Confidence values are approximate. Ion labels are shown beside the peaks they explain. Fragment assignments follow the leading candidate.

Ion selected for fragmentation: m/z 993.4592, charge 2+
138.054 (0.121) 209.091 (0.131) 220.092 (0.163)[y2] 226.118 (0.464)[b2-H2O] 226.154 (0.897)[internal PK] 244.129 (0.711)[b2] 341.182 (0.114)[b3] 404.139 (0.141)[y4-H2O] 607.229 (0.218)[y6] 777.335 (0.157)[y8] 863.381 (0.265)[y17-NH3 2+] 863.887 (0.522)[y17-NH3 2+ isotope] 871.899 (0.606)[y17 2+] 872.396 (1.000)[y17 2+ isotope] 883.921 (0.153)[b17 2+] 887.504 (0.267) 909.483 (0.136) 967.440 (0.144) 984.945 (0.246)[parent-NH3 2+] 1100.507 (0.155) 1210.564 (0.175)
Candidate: KDPKPNQEASNGIANSDSN
Certainty: probable
Modifications: none; Molecular formula: C79H128N26O34; Monoisotopic mass: 1984.9086 Da; Backbone bonds with an ion: 5 of 18

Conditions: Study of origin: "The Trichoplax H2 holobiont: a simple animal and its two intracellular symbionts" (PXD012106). Sample source (organism): Trichoplax sp. H2. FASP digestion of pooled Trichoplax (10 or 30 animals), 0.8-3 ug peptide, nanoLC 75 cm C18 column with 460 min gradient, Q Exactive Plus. Sample details: material: whole animals. Proteolysis: trypsin. Precursor fragmentation: HCD.